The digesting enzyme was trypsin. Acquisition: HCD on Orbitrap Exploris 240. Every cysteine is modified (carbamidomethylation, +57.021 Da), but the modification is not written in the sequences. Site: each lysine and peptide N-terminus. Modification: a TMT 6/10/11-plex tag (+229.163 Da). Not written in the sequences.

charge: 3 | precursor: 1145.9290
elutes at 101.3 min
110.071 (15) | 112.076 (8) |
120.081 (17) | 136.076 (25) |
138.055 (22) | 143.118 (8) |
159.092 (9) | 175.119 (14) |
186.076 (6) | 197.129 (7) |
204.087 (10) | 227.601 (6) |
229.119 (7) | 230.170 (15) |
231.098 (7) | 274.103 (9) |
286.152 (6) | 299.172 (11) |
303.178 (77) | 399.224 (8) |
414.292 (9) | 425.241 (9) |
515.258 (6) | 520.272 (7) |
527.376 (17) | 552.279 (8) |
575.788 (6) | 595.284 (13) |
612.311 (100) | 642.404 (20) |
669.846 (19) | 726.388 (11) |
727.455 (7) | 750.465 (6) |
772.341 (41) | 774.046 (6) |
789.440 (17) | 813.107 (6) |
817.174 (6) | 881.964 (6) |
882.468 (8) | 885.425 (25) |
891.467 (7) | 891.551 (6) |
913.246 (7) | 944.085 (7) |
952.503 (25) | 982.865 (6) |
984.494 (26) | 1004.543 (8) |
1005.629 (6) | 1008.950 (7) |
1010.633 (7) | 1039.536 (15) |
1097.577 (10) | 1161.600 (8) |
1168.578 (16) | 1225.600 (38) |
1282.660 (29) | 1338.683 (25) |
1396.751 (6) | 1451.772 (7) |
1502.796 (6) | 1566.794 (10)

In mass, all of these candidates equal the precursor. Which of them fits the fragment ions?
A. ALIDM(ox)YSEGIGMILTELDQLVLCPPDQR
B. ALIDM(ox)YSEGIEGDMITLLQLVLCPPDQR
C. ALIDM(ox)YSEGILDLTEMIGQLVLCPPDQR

Candidate C, ALIDM(ox)YSEGILDLTEMIGQLVLCPPDQR.

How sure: near certain, 99%
Ion assignments: 175.119 -> y1, 303.178 -> y2, 515.258 -> y4, 612.311 -> y5, 772.341 -> y6, 885.425 -> y7, 984.494 -> y8, 1097.577 -> y9, 1282.660 -> y11, 414.292 -> b2, 527.376 -> b3, 642.404 -> b4, 789.440 -> b5, 952.503 -> b6, 1039.536 -> b7, 1168.578 -> b8, 1225.600 -> b9, 1338.683 -> b10, 1451.772 -> b11, 1566.794 -> b12, 286.152 -> y2-NH3, 595.284 -> y5-NH3, 1161.600 -> b9-CH4SO, 1502.796 -> b12-CH4SO, 229.119 -> int. ID, 231.098 -> int. TE, 274.103 -> int. SEG, 299.172 -> int. IGQ, 399.224 -> int. GILD, 136.076 -> immonium Y, 230.170 -> whole tag